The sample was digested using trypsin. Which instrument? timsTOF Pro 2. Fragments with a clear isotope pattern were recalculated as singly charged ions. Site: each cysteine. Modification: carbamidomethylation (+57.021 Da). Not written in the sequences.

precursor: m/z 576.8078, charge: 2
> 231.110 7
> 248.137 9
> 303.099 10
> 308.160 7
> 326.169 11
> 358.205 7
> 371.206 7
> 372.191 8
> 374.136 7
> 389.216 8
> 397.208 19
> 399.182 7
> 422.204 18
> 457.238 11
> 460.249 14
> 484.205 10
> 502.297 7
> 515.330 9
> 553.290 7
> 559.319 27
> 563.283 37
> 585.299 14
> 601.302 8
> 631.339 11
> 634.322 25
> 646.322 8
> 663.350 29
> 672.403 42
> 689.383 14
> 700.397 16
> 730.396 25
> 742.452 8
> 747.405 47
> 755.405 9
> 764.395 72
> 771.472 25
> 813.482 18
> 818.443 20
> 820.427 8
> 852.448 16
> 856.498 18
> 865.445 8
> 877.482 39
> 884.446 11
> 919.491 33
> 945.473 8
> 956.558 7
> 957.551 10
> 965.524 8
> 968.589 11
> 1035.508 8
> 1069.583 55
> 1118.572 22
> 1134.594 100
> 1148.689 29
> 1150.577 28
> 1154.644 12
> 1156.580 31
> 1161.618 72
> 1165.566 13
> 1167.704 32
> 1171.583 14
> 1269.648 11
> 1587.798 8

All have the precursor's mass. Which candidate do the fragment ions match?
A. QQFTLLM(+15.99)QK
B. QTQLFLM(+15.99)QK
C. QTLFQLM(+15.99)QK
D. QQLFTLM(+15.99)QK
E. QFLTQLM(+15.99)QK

Answer: E
Number of matched b and y ions: 1 for A, 1 for B, 2 for C, 1 for D and 5 for E.

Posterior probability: 0.99
Explained peaks:
- 248.137: a2
- 358.205: y3-CH4SO
- 371.206: b3-H2O
- 372.191: b3-NH3
- 389.216: b3
- 422.204: y3
- 601.302: b5-NH3
- 646.322: y5-NH3
- 663.350: y5
- 700.397: y6-CH4SO
- 764.395: y6
- 813.482: y7-CH4SO
- 877.482: y7